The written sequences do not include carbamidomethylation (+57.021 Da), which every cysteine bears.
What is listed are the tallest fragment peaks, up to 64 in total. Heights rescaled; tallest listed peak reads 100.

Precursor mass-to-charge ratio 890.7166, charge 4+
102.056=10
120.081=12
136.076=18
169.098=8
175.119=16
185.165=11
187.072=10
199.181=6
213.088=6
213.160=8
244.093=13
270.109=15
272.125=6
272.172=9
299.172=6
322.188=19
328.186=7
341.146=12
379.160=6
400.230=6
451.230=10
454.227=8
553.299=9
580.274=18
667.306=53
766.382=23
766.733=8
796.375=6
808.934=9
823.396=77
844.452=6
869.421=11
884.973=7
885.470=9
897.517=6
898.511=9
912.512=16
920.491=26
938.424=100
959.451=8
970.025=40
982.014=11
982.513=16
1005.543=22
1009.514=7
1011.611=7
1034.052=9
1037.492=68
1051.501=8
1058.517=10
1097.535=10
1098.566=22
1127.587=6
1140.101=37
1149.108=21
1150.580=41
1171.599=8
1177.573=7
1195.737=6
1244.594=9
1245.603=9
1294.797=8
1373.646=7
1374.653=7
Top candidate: APVGEVENYVIVLTHFAVAGETILVDGVSEEFR - 0.99
PTMs: none; Monoisotopic mass: 3558.8246 Da; Intensity explained: 73%; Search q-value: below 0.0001; Protein: Tenascin-R (TNR, Q92752); Precursor neutral mass: 3558.837 Da; Order not fixed by the main ion series: A1-P2, V3-E5, E7-Y9, V12-F16
Peak identities: 175.119 -> y1 | 322.188 -> y2 | 451.230 -> y3 | 580.274 -> y4 | 667.306 -> y5 | 766.382 -> y6 | 823.396 -> y7 | 938.424 -> y8 | 1037.492 -> y9 | 1150.580 -> y10 | 169.098 -> b2 | 454.227 -> b5 | 553.299 -> b6 | 959.451 -> b9 | 1058.517 -> b10 | 1171.599 -> b11 | 884.973 -> b16(2+) | 920.491 -> b17(2+) | 970.025 -> b18(2+) | 1005.543 -> b19(2+) | 1034.052 -> b20(2+) | 1098.566 -> b21(2+) | 1149.108 -> b22(2+) | 1140.101 -> b22-H2O(2+) | 185.165 -> internal VI-CO | 213.160 -> internal VI | 272.125 -> internal VDG | 299.172 -> internal AVAG | 328.186 -> internal LVD | 102.056 -> imm. E | 120.081 -> imm. F | 136.076 -> imm. Y | 885.470 -> b16(2+) 13C
Another precursor seems to contribute: DAGYEFDICFTSVQK [z=2] - 187.072 -> b2 | 244.093 -> b3 | 869.421 -> y7 | 1097.535 -> y9 | 1244.594 -> y10 | 1373.646 -> y11

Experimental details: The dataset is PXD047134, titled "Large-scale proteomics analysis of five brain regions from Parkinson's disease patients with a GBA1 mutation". Origin (species): Homo sapiens. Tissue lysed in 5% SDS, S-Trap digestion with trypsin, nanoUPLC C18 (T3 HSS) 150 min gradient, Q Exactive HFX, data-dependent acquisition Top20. The sample: material: brain tissue; clinical group: idiopathic Parkinson's disease. The digestion used trypsin. The fragments were produced by HCD.